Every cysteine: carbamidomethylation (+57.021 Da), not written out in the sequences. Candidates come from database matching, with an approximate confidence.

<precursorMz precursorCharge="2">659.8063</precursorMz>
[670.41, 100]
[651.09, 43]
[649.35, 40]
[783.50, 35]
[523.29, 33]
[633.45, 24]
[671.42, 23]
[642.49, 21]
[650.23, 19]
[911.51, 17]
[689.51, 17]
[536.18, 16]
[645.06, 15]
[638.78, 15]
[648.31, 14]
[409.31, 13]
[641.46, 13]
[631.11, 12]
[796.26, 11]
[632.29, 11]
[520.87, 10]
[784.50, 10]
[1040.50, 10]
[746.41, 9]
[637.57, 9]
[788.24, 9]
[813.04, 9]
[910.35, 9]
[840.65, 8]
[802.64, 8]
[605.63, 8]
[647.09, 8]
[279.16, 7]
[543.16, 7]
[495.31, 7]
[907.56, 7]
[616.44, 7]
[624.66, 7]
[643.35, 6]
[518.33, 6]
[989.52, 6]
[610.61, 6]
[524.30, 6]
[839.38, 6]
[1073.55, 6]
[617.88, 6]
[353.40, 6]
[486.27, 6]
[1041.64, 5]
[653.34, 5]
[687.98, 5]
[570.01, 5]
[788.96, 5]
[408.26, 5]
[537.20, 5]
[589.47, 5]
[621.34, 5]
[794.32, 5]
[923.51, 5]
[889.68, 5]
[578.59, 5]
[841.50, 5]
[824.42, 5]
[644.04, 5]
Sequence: YDEQIFNYAR
Confidence: confident
Modifications: none
Calculated monoisotopic mass: 1317.5990 Da
Mass error: -0.7 ppm
Bonds covered: 7 of 9
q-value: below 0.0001
Precursor neutral mass: 1317.598 Da
Annotated peaks: {"y5": 670.41, "prec-H2O^2": 651.09, "b5": 649.35, "y6": 783.50, "y4": 523.29, "y5 iso1": 671.42, "b5 iso1": 650.23, "y7": 911.51, "b4": 536.18, "y3": 409.31, "b6": 796.26, "y8^2": 520.87, "y6 iso1": 784.50, "y8": 1040.50, "b7": 910.35, "b2": 279.16, "b4-H2O": 518.33, "y4 iso1": 524.30, "b8": 1073.55, "y8 iso1": 1041.64, "y5-NH3": 653.34, "b3": 408.26, "b4 iso1": 537.20, "a5": 621.34}

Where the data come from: This sample is of Magallana gigas origin. Experimental condition: material: gill mitochondria; extract: phosphoprotein-enriched mitochondrial proteins. Proteolysis: trypsin. The fragment scans are low resolution (about ±0.5 m/z).